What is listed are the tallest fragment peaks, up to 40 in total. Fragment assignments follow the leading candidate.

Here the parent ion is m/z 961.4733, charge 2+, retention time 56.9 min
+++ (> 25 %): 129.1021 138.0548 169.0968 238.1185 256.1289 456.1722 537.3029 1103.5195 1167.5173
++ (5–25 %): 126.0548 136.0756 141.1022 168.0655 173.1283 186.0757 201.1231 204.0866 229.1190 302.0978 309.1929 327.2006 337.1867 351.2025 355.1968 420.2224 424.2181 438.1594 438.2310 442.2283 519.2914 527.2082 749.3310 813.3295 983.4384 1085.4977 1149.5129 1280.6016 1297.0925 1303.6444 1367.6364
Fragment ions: y(7) = 813.3295, y(9) +GI = 983.4384, y(11) +PS = 1167.5173, y(12) +L = 1280.6016, y(13) +S = 1367.6364, b(2) +TV = 201.1231, y(1)-H2O = 129.1021, y(7)-CH4SO = 749.3310, y(11)-CH4SO = 1103.5195, y(11)-H2O = 1149.5129, y(13)-CH4SO = 1303.6444, b(4)-H2O = 351.2025, b(5)-H2O = 438.2310, b(6)-H2O = 537.3029, a(2) = 173.1283, int PAS-H2O = 238.1185, int PAS = 256.1289, int VPAS = 355.1968, int PASVS = 442.2283
Putative peptide: TVPASVSLPSGISM(+15.99)DTESK - 0.90
Modifications: oxidation on M14 | Molecular formula: C80H136N20O32S | Theoretical neutral mass: 1920.9350 Da | Mass error: -1.5 ppm | Bond coverage: 6 of 18 | Organism: Homo sapiens | Precursor neutral mass: 1920.932 Da | Peptide ends: one end was not made by the enzyme

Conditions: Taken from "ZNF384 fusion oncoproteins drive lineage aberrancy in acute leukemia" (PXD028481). Derived from Homo sapiens. Proteins were cut into peptides with trypsin. Instrument = Q Exactive; fragmentation = HCD.